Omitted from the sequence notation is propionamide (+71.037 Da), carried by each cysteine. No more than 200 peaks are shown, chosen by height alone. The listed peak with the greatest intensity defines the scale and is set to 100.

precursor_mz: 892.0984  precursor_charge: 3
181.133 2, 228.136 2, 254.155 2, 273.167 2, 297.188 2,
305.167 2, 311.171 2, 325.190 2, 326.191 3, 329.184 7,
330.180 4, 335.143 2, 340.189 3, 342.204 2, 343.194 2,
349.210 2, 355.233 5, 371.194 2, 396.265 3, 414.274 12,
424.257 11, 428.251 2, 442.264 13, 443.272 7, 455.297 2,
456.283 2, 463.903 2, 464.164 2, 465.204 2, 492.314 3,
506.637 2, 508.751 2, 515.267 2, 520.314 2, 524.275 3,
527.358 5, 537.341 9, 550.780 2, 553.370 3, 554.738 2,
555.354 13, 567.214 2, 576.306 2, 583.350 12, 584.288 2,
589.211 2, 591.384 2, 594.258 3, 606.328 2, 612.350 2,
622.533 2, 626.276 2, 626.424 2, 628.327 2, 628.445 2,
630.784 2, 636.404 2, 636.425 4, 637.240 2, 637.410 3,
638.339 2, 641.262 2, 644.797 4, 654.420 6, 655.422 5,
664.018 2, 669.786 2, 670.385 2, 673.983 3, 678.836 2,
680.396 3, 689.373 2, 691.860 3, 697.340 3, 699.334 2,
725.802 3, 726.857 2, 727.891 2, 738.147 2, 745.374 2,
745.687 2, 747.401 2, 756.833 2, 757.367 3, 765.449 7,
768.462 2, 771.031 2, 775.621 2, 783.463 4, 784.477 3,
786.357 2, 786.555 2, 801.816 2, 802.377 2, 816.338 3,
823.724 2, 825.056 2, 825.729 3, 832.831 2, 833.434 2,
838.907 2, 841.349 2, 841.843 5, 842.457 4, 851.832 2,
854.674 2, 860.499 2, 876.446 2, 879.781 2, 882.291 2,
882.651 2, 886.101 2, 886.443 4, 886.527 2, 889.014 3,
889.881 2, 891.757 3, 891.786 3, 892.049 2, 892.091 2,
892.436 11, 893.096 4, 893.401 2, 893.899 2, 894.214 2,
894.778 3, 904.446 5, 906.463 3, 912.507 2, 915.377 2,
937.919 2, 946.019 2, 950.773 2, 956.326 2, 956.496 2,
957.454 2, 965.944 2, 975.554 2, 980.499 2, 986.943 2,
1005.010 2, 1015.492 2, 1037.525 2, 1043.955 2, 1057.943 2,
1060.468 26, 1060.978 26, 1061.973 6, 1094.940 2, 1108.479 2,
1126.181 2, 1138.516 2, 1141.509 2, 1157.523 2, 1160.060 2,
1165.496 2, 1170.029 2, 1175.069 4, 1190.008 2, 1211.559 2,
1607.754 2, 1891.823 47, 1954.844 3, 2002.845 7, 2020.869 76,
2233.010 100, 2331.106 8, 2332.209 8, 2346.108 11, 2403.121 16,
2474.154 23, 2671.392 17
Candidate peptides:
  TVAGIIVEPIQSEGGDNHASDDFFR, 90%
Elemental formula: C116H176N32O41 | Mass error: +2.4 ppm | Explained intensity: 57% | Cleavages seen: 11 of 24 | Taxon: Homo sapiens | Measured neutral mass: 2673.273 Da | Order not fixed by the main ion series: T1-V2, P9-I10, Q11-D16, N17-A19, S20-D21, D22-R25
Ion assignments: 584.29 y4, 786.36 y6, 1108.48 y9, 554.74 y9++, 841.35 y15++, 1891.82 y17, 2020.87 y18, 1060.47 y19++, 2233.01 y20, 2346.11 y21, 2403.12 y22, 2474.15 y23, 329.18 b4, 442.26 b5, 555.35 b6, 654.42 b7, 783.46 b8, 305.17 y2-NH3, 832.83 y15-NH3++, 937.92 y17-NH3++, 2002.85 y18-H2O, 254.16 b3-H2O, 311.17 b4-H2O, 424.26 b5-H2O, 537.34 b6-H2O, 636.40 b7-H2O, 765.45 b8-H2O, 414.27 a5, 527.36 a6, 626.42 a7, 886.10 precursor-H2O+++, 228.14 internal-VAG, 340.19 internal-EPI, 342.20 internal-IVE, 355.23 internal-AGII, 443.27 b5 isotope, 655.42 b7 isotope, 886.44 precursor-H2O+++ isotope, 1060.98 y19++ isotope

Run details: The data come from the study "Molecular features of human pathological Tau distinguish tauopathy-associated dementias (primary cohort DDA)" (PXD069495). Derived from Homo sapiens. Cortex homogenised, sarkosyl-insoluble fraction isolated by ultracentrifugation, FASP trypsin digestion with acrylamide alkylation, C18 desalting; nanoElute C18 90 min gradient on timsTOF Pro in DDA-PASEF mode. Recorded for this sample: material: cerebral cortex; clinical group: Alzheimer disease; extract: sarkosyl-insoluble fraction. The protease here was trypsin. What were the spectra measured on? timsTOF Pro.